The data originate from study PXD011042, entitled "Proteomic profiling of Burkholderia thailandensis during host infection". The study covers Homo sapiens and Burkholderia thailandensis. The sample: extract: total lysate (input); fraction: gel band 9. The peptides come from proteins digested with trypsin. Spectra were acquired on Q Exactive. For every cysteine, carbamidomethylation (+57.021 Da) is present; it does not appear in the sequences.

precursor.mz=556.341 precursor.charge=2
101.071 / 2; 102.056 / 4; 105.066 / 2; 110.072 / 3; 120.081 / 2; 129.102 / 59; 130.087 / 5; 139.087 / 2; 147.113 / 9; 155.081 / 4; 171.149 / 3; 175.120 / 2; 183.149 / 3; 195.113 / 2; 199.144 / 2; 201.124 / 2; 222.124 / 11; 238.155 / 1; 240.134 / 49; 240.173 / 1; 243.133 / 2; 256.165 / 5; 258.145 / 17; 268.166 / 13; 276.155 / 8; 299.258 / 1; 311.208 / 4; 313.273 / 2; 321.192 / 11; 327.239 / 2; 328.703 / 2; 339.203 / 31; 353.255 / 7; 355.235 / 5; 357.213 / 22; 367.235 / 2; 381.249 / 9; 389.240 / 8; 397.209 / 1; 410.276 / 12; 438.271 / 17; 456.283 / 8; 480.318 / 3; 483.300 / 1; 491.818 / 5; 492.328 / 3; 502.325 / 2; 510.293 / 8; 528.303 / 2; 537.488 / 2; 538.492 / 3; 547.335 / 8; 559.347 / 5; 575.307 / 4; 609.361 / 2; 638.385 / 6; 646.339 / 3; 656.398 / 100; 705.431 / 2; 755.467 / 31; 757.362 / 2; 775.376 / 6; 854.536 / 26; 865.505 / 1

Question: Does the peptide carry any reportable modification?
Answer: The answer is no.

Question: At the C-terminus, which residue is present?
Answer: Lysine, K.

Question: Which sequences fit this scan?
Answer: EKVVPGLIEK, near certain

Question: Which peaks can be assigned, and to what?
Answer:
  656.398 y6+
  129.102 y1-H2O+
  240.134 b2-H2O+
  755.467 y7+
  339.203 b3-H2O+
  854.536 y8+
  357.213 b3+
  438.271 b4-H2O+
  258.145 b2+
  268.166 b5-H2O++
  147.113 y1+
  381.249 int(PGLI)
  547.335 precursor-H2O++
  510.293 int(PGLIE)
  389.240 y3+
  276.155 y2+
  456.283 b4+
  638.385 y6-H2O+
  491.818 y9++
  130.087 y1-NH3+
  559.347 y5+
  155.081 int(PG)
  102.056 a1+
  171.149 int(VV-CO)
  327.239 int(KVV)
  328.703 y6++
  502.325 y4+
  243.133 int(IE)
  199.144 int(VV)
  705.431 b7-H2O+
  367.235 int(VPGL)

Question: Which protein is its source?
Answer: Large ribosomal subunit protein uL5 (rplE, Q2SU39, Burkholderia thailandensis), residues 10 to 19.

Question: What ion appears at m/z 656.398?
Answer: Peak at m/z 656.398, assigned y6+: the last 6 residues (PGLIEK), charge 1+.

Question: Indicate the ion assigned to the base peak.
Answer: At m/z 656.398: y6+, corresponding to the last 6 residues (PGLIEK), charge 1+.